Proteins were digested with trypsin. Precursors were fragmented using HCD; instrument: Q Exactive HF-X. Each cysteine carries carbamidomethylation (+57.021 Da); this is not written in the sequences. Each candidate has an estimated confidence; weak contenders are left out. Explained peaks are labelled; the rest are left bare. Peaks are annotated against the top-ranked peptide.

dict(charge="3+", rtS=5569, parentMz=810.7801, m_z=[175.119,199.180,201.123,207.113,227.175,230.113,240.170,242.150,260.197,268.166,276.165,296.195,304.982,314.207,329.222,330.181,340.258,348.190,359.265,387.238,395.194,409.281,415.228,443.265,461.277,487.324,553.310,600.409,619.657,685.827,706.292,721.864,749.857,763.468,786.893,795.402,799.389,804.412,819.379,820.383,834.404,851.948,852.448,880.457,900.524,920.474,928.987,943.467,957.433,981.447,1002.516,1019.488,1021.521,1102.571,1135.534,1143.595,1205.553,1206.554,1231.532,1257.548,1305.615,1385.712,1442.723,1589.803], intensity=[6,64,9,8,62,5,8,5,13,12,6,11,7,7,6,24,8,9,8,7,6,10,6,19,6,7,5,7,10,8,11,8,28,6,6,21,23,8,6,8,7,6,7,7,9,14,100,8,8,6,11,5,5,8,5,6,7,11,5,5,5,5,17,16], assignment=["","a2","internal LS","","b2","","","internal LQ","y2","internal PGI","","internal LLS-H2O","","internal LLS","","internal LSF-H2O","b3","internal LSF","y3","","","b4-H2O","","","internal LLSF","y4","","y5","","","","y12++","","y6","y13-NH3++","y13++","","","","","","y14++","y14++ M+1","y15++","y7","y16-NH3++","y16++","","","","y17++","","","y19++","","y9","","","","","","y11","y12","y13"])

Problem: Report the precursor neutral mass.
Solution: With 1.00728 as the proton mass, (m/z − 1.00728) × 3 = 2429.318 Da.

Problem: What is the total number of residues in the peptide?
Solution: A total of 21 residues.

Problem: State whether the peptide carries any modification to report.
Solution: Modifications to report: none.

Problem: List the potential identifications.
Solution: ILLSFPGIFGNQQDHYLQVIK
Confidence in the match: confident, 99%

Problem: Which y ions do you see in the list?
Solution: y2, y3, y4, y5, y6, y7, y9, y11, y12, y13, y14, y15, y16, y17 and y19.

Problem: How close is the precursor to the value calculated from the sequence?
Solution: Calculated m/z: 810.7775; error: +3.2 ppm.

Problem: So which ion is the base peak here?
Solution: m/z 928.987 corresponds to y16++, i.e. the last 16 residues (PGIFGNQQDHYLQVIK), charge 2+.